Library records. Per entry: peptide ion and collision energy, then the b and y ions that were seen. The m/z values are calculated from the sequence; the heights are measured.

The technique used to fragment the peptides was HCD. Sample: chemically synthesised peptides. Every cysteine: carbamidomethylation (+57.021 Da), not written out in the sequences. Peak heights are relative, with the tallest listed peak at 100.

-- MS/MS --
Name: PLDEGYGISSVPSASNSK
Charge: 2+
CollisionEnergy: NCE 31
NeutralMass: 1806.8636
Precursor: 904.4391
  147.1128 3 "y1+"
  211.1441 9 "b2+"
  234.1448 4 "y2+"
  326.1711 29 "b3+"
  348.1878 6 "y3+"
  435.2198 11 "y4+"
  455.2137 13 "b4+"
  506.2569 6 "y5+"
  512.2351 8 "b5+"
  593.2889 5 "y6+"
  675.2985 8 "b6+"
  690.3417 100 "y7+"
  732.3199 9 "b7+"
  789.4101 8 "y8+"
  845.4039 7 "b8+"
  876.4421 10 "y9+"
  932.4360 3 "b9+"
  963.4742 31 "y10+"
  1019.4680 2 "b10+"
  1076.5582 6 "y11+"
  1118.5364 3 "b11+"
  1133.5797 20 "y12+"
  1296.6431 6 "y13+"
  1353.6644 9 "y14+"
  1482.7070 3 "y15+"
  1597.7340 5 "y16+"

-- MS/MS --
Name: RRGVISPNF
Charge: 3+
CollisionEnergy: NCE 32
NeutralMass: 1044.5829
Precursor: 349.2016
  166.0863 25 "y1+"
  185.6191 5 "b3++"
  235.1533 12 "b4++"
  291.6954 26 "b5++"
  335.2114 100 "b6++"
  383.7378 6 "b7++"
  440.7592 19 "b8++"
  469.2994 6 "b4+"
  582.3834 5 "b5+"

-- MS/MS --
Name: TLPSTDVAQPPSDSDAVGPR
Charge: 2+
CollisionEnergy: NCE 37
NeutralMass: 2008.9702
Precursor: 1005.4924
  175.1190 3 "y1+"
  215.1390 2 "b2+"
  272.1717 3 "y2+"
  329.1932 6 "y3+"
  428.2616 2 "y4+"
  499.2987 33 "y5+"
  500.7383 2 "y10++"
  549.2647 3 "y11++"
  614.3256 2 "y6+"
  701.3577 24 "y7+"
  714.3668 1 "b7+"
  816.3846 2 "y8+"
  903.4166 4 "y9+"
  1000.4694 13 "y10+"
  1097.5222 100 "y11+"
  1225.5808 5 "y12+"
  1296.6179 15 "y13+"
  1395.6863 4 "y14+"
  1510.7133 2 "y15+"
  1611.7609 1 "y16+"
  1698.7930 1 "y17+"
  1795.8457 1 "y18+"

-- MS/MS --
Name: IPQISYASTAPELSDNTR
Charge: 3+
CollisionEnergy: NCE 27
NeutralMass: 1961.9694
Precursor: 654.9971
  175.1190 4 "y1+"
  339.2027 9 "b3+"
  390.2096 12 "y3+"
  452.2867 3 "b4+"
  466.2276 100 "y8++"
  501.7462 12 "y9++"
  505.2365 6 "y4+"
  592.2686 24 "y5+"
  702.3821 10 "b6+"
  705.3526 25 "y6+"
  773.4192 13 "b7+"
  834.3952 12 "y7+"
  860.4512 3 "b8+"
  931.4479 84 "y8+"
  961.4989 5 "b9+"
  1002.4850 6 "y9+"
  1032.5360 19 "b10+"

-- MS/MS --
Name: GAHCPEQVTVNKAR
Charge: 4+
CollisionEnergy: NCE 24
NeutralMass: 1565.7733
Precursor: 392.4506
  175.1190 17 "y1+"
  266.1248 25 "b3+"
  294.1848 24 "y5++"
  326.6290 26 "b6++"
  344.7086 100 "y6++"
  394.2429 90 "y7++"
  426.1554 43 "b4+"
  458.2722 41 "y8++"
  488.2939 67 "y4+"
  587.3624 27 "y5+"
  652.2508 25 "b6+"
  688.4100 32 "y6+"
  780.3093 20 "b7+"